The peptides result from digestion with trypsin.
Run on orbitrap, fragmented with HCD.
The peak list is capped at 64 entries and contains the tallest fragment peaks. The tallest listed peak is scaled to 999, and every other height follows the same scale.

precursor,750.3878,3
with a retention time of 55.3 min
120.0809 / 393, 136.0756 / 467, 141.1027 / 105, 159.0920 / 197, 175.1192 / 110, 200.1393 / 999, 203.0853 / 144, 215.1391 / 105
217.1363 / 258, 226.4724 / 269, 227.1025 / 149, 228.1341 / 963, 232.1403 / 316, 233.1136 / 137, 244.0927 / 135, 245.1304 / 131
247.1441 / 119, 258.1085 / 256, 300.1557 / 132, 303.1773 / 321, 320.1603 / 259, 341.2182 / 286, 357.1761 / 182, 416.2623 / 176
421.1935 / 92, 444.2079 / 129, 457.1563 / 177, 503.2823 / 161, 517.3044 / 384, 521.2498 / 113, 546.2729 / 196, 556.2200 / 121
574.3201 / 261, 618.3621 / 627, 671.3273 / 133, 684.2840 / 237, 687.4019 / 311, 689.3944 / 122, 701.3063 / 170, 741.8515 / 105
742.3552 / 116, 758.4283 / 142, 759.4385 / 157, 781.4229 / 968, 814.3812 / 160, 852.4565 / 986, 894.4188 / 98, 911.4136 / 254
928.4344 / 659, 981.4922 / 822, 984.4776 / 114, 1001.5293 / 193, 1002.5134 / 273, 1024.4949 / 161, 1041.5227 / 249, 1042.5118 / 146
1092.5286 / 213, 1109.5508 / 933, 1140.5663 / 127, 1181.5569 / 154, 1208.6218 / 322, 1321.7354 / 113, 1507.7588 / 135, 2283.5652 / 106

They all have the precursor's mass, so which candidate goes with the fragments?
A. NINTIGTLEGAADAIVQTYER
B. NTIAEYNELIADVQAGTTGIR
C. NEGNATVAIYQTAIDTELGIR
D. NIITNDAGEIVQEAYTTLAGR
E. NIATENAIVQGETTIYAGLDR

Choice D, NIITNDAGEIVQEAYTTLAGR. Per candidate, the matched b and y ions number 2 for A, 1 for B, 2 for C, 17 for D and 2 for E.

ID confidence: 99%
Fragment matches: 136.0756 = immonium Y, 175.1192 = y1, 200.1393 = a2, 215.1391 = internal IT, 228.1341 = b2, 232.1403 = y2, 244.0927 = internal DAG, 258.1085 = internal QE, 300.1557 = internal GEI, 303.1773 = y3, 341.2182 = b3, 357.1761 = internal VQE, 416.2623 = y4, 444.2079 = internal ITND, 517.3044 = y5, 546.2729 = y10-H2O++, 618.3621 = y6, 671.3273 = b6, 781.4229 = y7, 852.4565 = y8, 911.4136 = b9-NH3, 928.4344 = b9, 981.4922 = y9, 1002.5134 = y19-H2O++, 1024.4949 = b10-NH3, 1041.5227 = b10, 1092.5286 = y10-NH3, 1109.5508 = y10, 1208.6218 = y11, 1507.7588 = y14